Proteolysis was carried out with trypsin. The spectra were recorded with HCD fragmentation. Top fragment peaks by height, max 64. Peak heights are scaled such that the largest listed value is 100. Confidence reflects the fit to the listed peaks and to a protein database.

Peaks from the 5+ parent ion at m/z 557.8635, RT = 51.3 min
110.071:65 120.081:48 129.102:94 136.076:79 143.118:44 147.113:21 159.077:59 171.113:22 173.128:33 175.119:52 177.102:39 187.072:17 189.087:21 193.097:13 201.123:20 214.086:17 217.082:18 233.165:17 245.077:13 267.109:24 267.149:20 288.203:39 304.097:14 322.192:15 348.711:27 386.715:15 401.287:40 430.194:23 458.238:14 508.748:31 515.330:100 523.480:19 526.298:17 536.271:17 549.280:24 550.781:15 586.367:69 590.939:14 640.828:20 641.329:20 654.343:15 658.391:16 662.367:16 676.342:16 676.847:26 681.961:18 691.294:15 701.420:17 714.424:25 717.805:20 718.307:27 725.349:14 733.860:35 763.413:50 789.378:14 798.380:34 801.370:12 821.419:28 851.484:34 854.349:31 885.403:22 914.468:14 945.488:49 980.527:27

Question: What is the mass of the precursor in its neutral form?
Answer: From (m/z − 1.00728) × 5 we get 2784.281 Da.

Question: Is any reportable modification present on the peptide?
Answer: Yep: carbamylation on the N-terminus.

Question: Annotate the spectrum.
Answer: 175.119 (y1 +R), 288.203 (y2 +L), 401.287 (y3 +L), 515.330 (y4 +N), 586.367 (y5 +A), 714.424 (y6 +Q), 851.484 (y7 +H), 980.527 (y8 +E), 640.828 (y10++ +YH), 676.342 (y11++ +A), 733.860 (y12++ +D), 798.380 (y13++ +E), 717.805 (b12++), 691.294 (b17+++), 550.781 (y9-NH3++), 725.349 (y12-NH3++), 789.378 (y13-H2O++), 110.071 (H immonium), 136.076 (Y immonium), 641.329 (y10++ 13C), 676.847 (y11++ 13C), 718.307 (b12++ 13C)

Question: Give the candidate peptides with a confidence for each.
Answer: [+43.0058]-DAKDKLESEMEDAYHEHQANLLR
Confidence: 98%

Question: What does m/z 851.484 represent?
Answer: The ion observed at m/z 851.484 is y7. It represents the last 7 residues (HQANLLR), charge 1+.